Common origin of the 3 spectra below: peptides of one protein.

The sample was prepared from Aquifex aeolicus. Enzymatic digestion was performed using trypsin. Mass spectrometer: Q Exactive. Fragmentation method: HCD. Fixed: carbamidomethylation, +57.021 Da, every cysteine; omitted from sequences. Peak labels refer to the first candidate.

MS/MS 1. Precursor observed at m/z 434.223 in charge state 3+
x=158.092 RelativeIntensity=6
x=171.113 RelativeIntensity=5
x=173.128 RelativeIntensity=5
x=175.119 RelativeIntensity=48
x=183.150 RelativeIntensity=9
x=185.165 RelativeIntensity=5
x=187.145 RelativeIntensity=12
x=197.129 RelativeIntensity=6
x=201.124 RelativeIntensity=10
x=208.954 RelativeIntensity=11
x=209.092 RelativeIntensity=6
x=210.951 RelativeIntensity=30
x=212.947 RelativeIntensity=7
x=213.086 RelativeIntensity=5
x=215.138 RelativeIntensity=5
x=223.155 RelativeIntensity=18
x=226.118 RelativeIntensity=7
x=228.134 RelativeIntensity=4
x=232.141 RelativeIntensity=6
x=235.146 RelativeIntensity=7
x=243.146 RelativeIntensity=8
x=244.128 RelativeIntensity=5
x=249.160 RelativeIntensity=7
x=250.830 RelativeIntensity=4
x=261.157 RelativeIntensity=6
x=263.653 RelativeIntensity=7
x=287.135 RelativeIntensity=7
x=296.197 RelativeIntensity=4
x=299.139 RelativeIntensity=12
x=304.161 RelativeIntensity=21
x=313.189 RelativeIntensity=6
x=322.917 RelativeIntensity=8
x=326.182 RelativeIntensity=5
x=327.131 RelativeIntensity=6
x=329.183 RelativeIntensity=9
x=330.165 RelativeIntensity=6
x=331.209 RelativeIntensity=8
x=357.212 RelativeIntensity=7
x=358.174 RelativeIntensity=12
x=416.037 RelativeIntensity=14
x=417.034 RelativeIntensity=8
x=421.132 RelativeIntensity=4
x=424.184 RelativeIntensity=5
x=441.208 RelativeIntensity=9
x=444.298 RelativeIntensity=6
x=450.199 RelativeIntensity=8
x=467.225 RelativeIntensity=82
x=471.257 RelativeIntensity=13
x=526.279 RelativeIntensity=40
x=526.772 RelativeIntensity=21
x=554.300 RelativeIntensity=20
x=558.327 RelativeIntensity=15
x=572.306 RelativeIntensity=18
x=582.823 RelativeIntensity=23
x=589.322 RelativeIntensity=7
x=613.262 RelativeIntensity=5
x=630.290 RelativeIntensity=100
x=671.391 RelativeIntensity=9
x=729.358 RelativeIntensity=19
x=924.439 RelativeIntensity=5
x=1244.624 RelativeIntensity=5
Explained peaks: 175.119 y1+ +R, 304.161 y2+ +E, 467.225 y3+ +Y, 630.290 y4+ +Y, 729.358 y5+ +V, 243.146 b2+ +NK, 358.174 b3+ +D, 471.257 b4+ +I, 572.306 b5+ +T, 158.092 y1-NH3+, 287.135 y2-NH3+, 450.199 y3-NH3+, 613.262 y4-NH3+, 226.118 b2-NH3+, 173.128 int. TV-CO, 187.145 int. IT-CO, 197.129 int. IT-H2O, 201.124 int. TV, 215.138 int. IT, 244.128 int. KD, 330.165 int. DIT, 357.212 int. KDI
Proposed peptide: NKDITVYYER
Reliability: 0.99
Alternatives: none

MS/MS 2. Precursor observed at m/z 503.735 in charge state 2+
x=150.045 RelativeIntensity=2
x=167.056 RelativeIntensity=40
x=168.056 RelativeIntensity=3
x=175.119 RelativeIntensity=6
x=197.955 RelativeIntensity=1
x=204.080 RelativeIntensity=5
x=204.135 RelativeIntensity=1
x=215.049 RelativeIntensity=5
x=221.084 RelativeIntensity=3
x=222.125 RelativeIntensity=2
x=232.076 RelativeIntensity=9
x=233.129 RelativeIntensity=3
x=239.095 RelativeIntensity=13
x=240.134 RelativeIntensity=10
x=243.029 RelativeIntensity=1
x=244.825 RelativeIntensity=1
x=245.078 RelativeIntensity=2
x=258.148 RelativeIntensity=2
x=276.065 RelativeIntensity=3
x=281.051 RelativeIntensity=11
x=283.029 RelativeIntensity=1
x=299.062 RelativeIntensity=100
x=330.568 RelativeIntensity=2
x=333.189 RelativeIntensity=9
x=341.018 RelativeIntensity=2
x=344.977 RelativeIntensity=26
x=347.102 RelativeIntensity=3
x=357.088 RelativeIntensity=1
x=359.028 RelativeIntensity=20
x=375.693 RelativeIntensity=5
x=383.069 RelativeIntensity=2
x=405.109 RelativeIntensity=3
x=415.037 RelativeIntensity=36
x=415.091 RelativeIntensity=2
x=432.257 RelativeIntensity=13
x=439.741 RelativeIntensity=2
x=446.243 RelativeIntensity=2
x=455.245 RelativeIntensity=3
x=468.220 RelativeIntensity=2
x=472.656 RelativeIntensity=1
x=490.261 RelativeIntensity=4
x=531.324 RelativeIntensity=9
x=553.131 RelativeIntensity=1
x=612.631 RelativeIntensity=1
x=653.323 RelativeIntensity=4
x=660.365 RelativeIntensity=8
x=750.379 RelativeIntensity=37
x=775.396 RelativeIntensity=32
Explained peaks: 175.119 y1+ +R, 333.189 y3+ +GT, 432.257 y4+ +V, 531.324 y5+ +V, 660.365 y6+ +E, 775.396 y7+ +D, 468.220 y8++ +C, 232.076 b2+ +AC, 347.102 b3+ +D, 204.080 a2+, 405.109 int. CDE
Proposed peptide: ACDEVVGTR
Reliability: 0.99
Alternatives: none

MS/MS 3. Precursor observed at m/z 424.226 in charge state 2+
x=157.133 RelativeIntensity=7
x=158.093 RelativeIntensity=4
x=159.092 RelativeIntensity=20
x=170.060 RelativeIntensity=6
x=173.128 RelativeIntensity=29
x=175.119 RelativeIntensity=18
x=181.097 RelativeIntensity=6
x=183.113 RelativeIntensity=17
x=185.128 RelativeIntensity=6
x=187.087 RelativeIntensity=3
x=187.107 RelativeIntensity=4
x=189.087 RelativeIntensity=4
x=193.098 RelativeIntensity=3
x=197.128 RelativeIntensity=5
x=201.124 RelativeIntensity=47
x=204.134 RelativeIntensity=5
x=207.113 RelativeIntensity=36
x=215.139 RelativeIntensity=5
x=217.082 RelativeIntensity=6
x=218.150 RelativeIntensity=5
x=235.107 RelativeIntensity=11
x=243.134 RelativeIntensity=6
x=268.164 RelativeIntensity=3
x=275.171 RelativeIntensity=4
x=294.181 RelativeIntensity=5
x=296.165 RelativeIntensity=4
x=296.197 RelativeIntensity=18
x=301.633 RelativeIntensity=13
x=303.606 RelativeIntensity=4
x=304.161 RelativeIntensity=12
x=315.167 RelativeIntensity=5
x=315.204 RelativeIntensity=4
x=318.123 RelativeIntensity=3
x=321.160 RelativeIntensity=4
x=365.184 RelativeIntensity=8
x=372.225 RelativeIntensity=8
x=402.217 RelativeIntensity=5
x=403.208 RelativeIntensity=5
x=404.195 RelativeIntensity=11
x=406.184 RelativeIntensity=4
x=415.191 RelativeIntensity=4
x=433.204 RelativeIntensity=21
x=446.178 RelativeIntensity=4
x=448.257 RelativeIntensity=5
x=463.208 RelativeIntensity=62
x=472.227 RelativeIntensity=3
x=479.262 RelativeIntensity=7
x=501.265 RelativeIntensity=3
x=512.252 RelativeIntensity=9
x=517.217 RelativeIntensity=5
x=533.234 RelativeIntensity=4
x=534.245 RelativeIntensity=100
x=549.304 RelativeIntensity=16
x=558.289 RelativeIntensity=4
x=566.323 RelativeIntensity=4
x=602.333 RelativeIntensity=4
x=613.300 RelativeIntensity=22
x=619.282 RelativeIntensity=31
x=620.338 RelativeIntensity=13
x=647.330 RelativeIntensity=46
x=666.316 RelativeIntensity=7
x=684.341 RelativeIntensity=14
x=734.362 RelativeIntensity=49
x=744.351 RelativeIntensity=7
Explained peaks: 175.119 y1+ +R, 406.184 y3+ +AC, 463.208 y4+ +G, 534.245 y5+ +A, 647.330 y6+ +I, 734.362 y7+ +S, 201.124 b2+ +LS, 158.093 y1-NH3+, 318.123 y2-NH3+, 446.178 y4-NH3+, 517.217 y5-NH3+, 183.113 b2-H2O+, 296.197 b3-H2O+, 173.128 a2+, 157.133 int. IA-CO, 185.128 int. IA
Proposed peptide: LSIAGACR
Reliability: 0.99
Alternatives: none
Probable co-eluting peptide: YATFM[Oxidation]AK, 2+, precursor 424.20. Ions: 218.150 y2+, 235.107 b2+, 365.184 y3+, 512.252 y4+, 613.300 y5+, 684.341 y6+

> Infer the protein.
NADH dehydrogenase I chain G (nuoG, O66748).

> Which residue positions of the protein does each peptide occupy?
LSIAGACR (42-49), ACDEVVGTR (163-171), NKDITVYYER (621-630).

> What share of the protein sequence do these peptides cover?
Residue count: 27 covered of 632 total (4%).